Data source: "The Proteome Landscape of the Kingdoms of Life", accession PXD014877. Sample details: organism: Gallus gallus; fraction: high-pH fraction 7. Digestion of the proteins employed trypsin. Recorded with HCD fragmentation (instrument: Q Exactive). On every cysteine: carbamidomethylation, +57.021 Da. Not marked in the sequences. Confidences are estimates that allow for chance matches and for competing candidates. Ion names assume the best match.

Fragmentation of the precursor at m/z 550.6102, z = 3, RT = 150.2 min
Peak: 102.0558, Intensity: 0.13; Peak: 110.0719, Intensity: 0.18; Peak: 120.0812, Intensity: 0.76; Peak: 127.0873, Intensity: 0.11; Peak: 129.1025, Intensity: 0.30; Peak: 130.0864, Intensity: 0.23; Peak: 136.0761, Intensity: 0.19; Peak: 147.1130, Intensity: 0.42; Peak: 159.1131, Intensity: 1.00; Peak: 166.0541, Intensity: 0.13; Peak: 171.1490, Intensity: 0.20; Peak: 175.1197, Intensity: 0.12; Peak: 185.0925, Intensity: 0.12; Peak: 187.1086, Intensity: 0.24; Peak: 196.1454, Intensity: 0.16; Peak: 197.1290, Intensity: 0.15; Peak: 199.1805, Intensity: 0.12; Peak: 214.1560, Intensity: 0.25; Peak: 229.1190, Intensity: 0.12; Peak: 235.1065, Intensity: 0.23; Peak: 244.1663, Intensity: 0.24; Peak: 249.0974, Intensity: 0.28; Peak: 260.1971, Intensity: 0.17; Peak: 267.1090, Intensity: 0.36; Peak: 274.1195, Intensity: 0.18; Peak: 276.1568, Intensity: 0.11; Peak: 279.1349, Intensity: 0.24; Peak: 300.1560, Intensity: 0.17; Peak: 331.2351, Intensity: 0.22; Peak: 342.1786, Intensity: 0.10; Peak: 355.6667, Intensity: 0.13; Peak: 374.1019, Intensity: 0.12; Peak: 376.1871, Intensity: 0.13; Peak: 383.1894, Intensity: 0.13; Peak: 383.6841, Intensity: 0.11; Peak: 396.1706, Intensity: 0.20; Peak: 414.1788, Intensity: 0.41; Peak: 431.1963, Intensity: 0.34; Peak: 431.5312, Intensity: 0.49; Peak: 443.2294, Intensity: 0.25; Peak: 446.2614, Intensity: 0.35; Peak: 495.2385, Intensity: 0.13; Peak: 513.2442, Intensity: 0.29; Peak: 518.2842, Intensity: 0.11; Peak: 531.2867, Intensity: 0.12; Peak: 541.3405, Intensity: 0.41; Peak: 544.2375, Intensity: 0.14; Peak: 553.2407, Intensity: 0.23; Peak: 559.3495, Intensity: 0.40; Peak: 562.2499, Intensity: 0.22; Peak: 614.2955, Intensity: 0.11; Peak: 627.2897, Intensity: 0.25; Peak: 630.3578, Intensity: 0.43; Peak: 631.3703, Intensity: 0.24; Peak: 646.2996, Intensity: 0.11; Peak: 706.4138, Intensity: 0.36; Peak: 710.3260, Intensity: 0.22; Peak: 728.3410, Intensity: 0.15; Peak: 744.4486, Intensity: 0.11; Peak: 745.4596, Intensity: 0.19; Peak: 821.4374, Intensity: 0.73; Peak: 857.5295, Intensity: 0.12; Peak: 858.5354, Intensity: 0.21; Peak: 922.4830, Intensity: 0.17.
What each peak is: 102.06: a1 | 110.07: H immonium | 120.08: F immonium | 129.10: y1-H2O | 130.09: y1-NH3 | 147.11: y1 | 229.12: internal-LD | 249.10: b2-H2O | 260.20: y2 | 267.11: b2 | 300.16: internal-LDA | 331.24: y3 | 355.67: b6-H2O(2+) | 376.19: internal-DFL | 396.17: b3-H2O | 414.18: b3 | 446.26: y4 | 495.24: b4-H2O | 513.24: b4 | 541.34: y5-H2O | 559.35: y5 | 627.29: b5 | 706.41: y6 | 710.33: b6-H2O | 728.34: b6 | 821.44: y7 | 922.48: y8
Call: EHFVNTTDFLDAIK
Certainty: confident
Also possible: none
PTMs: none
Chemical formula: C75H112N18O24
Monoisotopic mass: 1648.8097 Da
Explained intensity: 50%
Backbone bonds with an ion: 12 of 13
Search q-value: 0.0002
Observed mass: 1648.809 Da
Order not shown by the fragments: E1-H2